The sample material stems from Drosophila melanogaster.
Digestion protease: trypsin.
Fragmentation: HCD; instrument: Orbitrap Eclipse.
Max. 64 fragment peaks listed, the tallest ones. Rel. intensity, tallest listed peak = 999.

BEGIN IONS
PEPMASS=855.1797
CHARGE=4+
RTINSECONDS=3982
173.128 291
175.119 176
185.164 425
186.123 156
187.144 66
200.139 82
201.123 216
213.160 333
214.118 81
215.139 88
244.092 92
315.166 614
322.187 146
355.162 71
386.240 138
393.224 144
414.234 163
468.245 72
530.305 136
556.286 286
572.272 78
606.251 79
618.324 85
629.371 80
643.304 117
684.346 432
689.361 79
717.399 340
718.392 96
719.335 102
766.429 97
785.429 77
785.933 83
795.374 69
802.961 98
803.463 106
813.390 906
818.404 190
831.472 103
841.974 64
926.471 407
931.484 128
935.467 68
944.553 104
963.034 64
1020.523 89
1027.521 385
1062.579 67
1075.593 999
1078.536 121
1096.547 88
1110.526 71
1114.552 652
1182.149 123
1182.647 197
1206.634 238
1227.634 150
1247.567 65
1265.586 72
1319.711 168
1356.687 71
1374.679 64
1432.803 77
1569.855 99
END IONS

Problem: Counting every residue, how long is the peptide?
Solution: It contains 32 residues.

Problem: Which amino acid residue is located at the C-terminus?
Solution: Arginine [R].

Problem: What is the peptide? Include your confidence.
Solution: IVYGGGAAEISC(+57.02)SLAVAKEADQLSTLEQYAFR (confidence 99%)

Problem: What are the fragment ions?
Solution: 175.119: y1 | 322.187: y2 | 393.224: y3 | 556.286: y4 | 684.346: y5 | 813.390: y6 | 926.471: y7 | 1027.521: y8 | 1114.552: y9 | 1227.634: y10 | 935.467: y16^2 | 1020.523: y18^2 | 213.160: b2 | 618.324: b7 | 689.361: b8 | 818.404: b9 | 931.484: b10 | 1265.586: b13 | 795.374: y6-H2O | 1096.547: y9-H2O | 1247.567: b13-H2O | 185.164: a2 | 173.128: internal IS-CO | 187.144: internal TL-CO | 200.139: internal AK | 201.123: internal IS | 215.139: internal TL | 244.092: internal DQ

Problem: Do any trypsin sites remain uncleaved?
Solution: No cut occurred after K18, so the count is 1.

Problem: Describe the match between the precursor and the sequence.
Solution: The error is -0.7 ppm, given a calculated m/z of 855.1803.

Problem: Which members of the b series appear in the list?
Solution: b2, b7, b8, b9, b10 and b13.